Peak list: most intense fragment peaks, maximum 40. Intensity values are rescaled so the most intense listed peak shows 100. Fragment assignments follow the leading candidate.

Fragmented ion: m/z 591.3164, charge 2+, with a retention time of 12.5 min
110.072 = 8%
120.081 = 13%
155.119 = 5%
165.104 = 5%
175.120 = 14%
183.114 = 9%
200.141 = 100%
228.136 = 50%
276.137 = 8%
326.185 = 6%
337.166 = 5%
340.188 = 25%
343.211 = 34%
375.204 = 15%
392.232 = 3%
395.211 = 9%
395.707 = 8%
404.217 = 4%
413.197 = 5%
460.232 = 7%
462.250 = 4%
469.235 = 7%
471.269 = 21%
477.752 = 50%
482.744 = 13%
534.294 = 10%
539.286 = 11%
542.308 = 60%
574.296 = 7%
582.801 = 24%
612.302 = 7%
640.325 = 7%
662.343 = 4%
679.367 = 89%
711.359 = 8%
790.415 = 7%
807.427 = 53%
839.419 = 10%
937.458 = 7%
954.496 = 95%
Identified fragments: 175.120 is y1; 343.211 is y3; 471.269 is y4; 542.308 is y5; 679.367 is y6; 340.188 is y6++; 807.427 is y7; 404.217 is y7++; 954.496 is y8; 477.752 is y8++; 534.294 is y9++; 228.136 is b2; 375.204 is b3; 640.325 is b5; 711.359 is b6; 839.419 is b7; 326.185 is y3-NH3; 662.343 is y6-NH3; 395.707 is y7-NH3++; 469.235 is y8-NH3++; 460.232 is b8-NH3++; 200.141 is a2; 582.801 is parent-NH3++; 276.137 is internal-FQ; 337.166 is internal-QHA; 413.197 is internal-FQH; 110.072 is imm. H; 120.081 is imm. F
Plausible peptides:
1. NIFQHAQPAR (99%)
Modified residues: none
Molecular formula: C52H80N18O14
Monoisotopic mass: 1180.6101 Da
Mass error: +6.9 ppm
Order not shown by the fragments: P8-A9

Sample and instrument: Conditions of this sample: material: cells; genotype: wild type; treatment: electron donor: ethanol; dose: 20 mM; medium: sulfate basal medium with cobalt and vitamin B12; time: mid-exponential phase. Protease used: trypsin. Mass spectrometer Orbitrap Exploris 480, fragmentation HCD.